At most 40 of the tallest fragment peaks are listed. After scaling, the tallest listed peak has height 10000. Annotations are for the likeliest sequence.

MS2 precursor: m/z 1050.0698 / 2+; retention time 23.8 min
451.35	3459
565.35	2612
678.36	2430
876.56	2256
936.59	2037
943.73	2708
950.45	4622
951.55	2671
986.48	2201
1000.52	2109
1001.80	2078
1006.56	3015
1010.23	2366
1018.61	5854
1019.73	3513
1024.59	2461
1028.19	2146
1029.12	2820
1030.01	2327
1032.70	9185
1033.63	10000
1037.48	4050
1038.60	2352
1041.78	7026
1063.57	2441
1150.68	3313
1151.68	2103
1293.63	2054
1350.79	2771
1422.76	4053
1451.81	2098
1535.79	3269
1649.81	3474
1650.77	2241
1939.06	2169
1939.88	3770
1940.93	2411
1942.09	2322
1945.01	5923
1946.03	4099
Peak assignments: 451.35 (y1 +K[TMTpro]), 1037.48 (y7), 876.56 (b5), 1038.60 (y7 M+1)
First choice: [TMTpro]-ALEEEEGGTEVLSK[TMTpro] (prob. 0.60); or another sequence or form (prob. 0.40)

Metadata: Sampled organism(s): Homo sapiens. The sample: strain: HEK293T; material: cultured cells; extract: AHA-labelled newly synthesized proteins, streptavidin enrichment. enzyme=trypsin. Spectra from Orbitrap Fusion Lumos, fragmentation method CID. Fragment masses are of low resolution, good to about 0.5 m/z.